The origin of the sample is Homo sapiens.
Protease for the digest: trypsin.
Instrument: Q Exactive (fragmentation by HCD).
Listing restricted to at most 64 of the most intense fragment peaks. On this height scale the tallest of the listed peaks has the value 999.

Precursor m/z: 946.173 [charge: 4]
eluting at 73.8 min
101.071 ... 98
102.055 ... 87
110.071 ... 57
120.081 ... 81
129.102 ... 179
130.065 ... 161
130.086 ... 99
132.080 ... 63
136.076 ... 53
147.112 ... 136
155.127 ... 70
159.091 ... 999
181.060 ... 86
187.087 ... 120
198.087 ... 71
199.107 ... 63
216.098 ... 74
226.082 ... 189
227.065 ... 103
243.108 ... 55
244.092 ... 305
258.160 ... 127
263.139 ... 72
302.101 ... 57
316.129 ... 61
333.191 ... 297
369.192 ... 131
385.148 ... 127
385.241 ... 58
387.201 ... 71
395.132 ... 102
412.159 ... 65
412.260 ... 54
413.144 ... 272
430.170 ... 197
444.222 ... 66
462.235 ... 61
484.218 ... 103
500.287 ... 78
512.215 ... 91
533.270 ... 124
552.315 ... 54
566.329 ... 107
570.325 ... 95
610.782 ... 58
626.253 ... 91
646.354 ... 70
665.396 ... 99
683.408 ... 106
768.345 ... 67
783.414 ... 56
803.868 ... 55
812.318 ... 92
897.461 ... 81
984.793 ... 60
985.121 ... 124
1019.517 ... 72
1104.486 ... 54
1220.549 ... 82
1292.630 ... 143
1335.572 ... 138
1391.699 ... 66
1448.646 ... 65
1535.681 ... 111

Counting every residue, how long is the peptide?
31 residues long.

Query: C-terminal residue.
Lysine, i.e. K.

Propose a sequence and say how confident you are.
QDWVDGEPTEAEKDFWELASLDC[Carbamidomethyl]YNHLAEWK - 99%

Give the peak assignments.
mz,ion
101.071,a1
102.055,imm. E
110.071,imm. H
120.081,imm. F
129.102,y1-H2O
130.086,y1-NH3
136.076,imm. Y
147.112,y1
159.091,imm. W
199.107,int. PT
216.098,a2
226.082,b2-H2O
227.065,b2-NH3
244.092,b2
316.129,int. WE
333.191,y2
385.241,int. LASL
412.159,b3-H2O
413.144,b3-NH3
430.170,b3
444.222,y3-H2O
462.235,y3
512.215,b4-NH3
533.270,y4
610.782,y9 2+
626.253,b5-H2O
646.354,y5
768.345,y12 2+
783.414,y6
803.868,y13 2+
812.318,b7-H2O
897.461,y7
984.793,y24 3+
985.121,y24 3+ M+1
1220.549,y9
1335.572,y10
1448.646,y11
1535.681,y12

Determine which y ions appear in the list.
y1, y2, y3, y4, y5, y6, y7, y9, y10, y11, y12, y13 and y24.